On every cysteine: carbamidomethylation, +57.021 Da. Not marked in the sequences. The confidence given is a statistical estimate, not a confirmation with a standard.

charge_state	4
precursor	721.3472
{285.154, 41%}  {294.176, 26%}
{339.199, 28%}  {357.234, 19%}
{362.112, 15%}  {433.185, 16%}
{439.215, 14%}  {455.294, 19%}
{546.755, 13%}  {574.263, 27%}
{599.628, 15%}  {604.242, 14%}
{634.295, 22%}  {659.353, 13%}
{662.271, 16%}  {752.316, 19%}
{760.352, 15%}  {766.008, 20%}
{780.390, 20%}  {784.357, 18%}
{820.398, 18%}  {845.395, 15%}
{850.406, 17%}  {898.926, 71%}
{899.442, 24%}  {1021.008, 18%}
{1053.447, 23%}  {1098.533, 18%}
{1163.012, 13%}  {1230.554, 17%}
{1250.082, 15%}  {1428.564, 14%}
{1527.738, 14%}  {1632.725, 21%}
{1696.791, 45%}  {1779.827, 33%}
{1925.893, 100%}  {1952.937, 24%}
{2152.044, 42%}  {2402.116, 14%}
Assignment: VGQVVSCNLETGLVCKNEDQKDDFK
Estimated confidence: strong, 90%
Calculated mass: 2881.3586 Da
Mass error: +0.4 ppm
From protein: Mucin-2 (Muc5b, E9Q5I3)
Location: 3678-3702
Species: Mus musculus
Fragment ions: y16 = 1925.893 | y15²⁺ = 898.926 | b3 = 285.154 | y15-NH3 = 1779.827 | y2 = 294.176 | y6 = 780.390 | SCN internal = 362.112 | y15³⁺ = 599.628 | y21²⁺ = 1250.082 | y7-H2O²⁺ = 439.215

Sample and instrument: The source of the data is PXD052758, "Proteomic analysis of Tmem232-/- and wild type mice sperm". Source organism: Mus musculus. The sample: material: sperm from caudal epididymis; time: 8 weeks old; multiplexed genotypes: Tmem232 knockout and wild type. Proteins were digested with trypsin. Which instrument? timsTOF Pro. The peak lists were processed by MaxQuant, which moves fragments of known charge to their 1+ m/z.